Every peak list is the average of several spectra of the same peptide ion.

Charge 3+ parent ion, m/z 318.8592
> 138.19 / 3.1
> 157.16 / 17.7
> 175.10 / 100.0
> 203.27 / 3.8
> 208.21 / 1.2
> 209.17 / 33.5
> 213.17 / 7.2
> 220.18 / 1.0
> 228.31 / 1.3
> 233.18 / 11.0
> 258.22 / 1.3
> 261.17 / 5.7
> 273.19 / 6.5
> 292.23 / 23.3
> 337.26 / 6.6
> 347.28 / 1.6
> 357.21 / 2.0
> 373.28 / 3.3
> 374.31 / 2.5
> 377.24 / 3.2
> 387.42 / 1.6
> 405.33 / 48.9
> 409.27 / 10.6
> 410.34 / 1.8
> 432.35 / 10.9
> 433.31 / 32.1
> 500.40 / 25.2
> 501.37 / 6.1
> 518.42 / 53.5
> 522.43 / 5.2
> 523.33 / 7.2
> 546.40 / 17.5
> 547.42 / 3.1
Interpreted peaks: y1 175.10, a3 405.33, b3 433.31, a2 292.23, y1-H2O 157.16, b4 546.40, y3 409.27, y4 522.43, b4 isotope 547.42, y3 isotope 410.34
ID: RYILHPR
Probability correct: 70%
Other contenders: something else (confidence 30%)

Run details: The sample was prepared from Zea mays. Fragmentation method: HCD. Fragments were measured at unit resolution, so match them within 0.5 m/z.